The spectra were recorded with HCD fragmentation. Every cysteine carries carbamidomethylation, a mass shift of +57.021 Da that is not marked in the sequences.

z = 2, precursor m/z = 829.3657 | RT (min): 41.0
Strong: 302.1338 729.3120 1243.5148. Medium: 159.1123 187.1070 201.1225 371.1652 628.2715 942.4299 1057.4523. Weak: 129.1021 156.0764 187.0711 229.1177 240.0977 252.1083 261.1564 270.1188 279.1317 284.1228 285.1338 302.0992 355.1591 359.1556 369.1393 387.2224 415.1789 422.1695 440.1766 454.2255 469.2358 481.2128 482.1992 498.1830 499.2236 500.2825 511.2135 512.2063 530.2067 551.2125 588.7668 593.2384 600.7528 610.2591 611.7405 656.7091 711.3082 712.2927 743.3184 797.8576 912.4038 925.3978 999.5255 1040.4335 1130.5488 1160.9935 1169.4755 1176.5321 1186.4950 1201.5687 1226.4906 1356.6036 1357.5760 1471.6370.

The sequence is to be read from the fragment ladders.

Precursor m/z = 829.3657, charge = 2+, neutral mass = 1656.717 Da.

y ladder, read from the C-terminal end, beginning with water plus a proton (19.018):
y1 156.0764: +137.0586 = H
y2 270.1188: +114.0424 = N
y3 371.1652: +101.0464 = T
y4 499.2236: +128.0584 = Q
y5 628.2715: +129.0479 = E
y6 729.3120: +101.0405 = T
y8 942.4299: +213.1179 = a gap that could be G + R, or N + V
y9 1057.4523: +115.0224 = D
y10 1186.4950: +129.0427 = E
y11 1243.5148: +57.0198 = G
y12 1356.6036: +113.0888 = L/I
y13 1471.6370: +115.0334 = D
From the final y ion to the whole peptide (MH+): 186.09 = a gap that could be W, or S + V

b series, N-terminal end first, starting from the mass of a proton (1.007):
b2 187.1070: +186.0997 = a gap that could be S + V
b3 302.1338: +115.0268 = D

Combined: [186.0997 Da]DLGED[213.1179 Da]TEQTNH. These steps give only the mass of each gap. Read L as L or I.

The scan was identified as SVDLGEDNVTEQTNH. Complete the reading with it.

Gap 186.0997 -> SV (186.100)
Gap 213.1179 -> NV (213.111)
The whole peptide comes to 1656.723 Da, against 1656.717 measured.

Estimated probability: 99%
Peak identities: 156.0764 y1 | 159.1123 a2 | 187.0711 internal GE | 187.1070 b2 | 201.1225 internal VT | 229.1177 internal DL | 252.1083 y2-18 | 270.1188 y2 | 284.1228 b3-18 | 302.0992 internal GED | 302.1338 b3 | 359.1556 internal TEQ | 371.1652 y3 | 415.1789 internal DLGE | 454.2255 b5-18 | 481.2128 y4-18 | 482.1992 y4-17 | 499.2236 y4 | 610.2591 y5-18 | 628.2715 y5 | 711.3082 y6-18 | 712.2927 y6-17 | 729.3120 y6 | 925.3978 y8-17 | 942.4299 y8 | 1040.4335 y9-17 | 1057.4523 y9 | 1169.4755 y10-17 | 1186.4950 y10 | 1226.4906 y11-17 | 1243.5148 y11 | 1356.6036 y12 | 1471.6370 y13